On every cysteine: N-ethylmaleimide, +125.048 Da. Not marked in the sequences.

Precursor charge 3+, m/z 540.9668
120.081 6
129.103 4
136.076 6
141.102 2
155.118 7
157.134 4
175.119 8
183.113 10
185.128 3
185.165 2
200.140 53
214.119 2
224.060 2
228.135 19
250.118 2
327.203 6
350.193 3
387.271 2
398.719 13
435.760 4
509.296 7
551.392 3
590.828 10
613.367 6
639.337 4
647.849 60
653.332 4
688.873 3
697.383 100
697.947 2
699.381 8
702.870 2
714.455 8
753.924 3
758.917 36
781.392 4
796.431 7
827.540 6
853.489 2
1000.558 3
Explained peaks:
y1 +R 175.12
y3 +VI 387.27
y5 +PE 613.37
y7++ +TR 435.76
y8++ +F 509.30
y9++ +Y 590.83
y10++ +N 647.85
y11++ +V 697.38
y12++ +L 753.92
b2 +NL 228.14
b3 +V 327.20
y7-NH3 853.49
y8-NH3 1000.56
y10-NH3++ 639.34
y11-NH3++ 688.87
a2 200.14
VN internal 214.12
imm(F) 120.08
imm(Y) 136.08
Sequence: NLVNYFTRPEVIR
Estimated confidence: confident, 99%
PTMs: none; Intensity explained: 70%; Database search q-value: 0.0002; Neutral mass: 1619.879 Da; Residues whose order the peaks leave open: T7-R8, P9-E10, V11-I12
Further peaks fit a co-eluting peptide: KPVLIYLPPNAELR, 3+, precursor 541.66. Ions: b5 551.39, y6 699.38, b6 714.46, y7 796.43, b7 827.54

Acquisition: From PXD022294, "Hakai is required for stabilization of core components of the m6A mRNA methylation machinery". The analysed material came from Drosophila melanogaster. Digestion: trypsin. Fragmentation was carried out by HCD, with Q Exactive Plus as the instrument.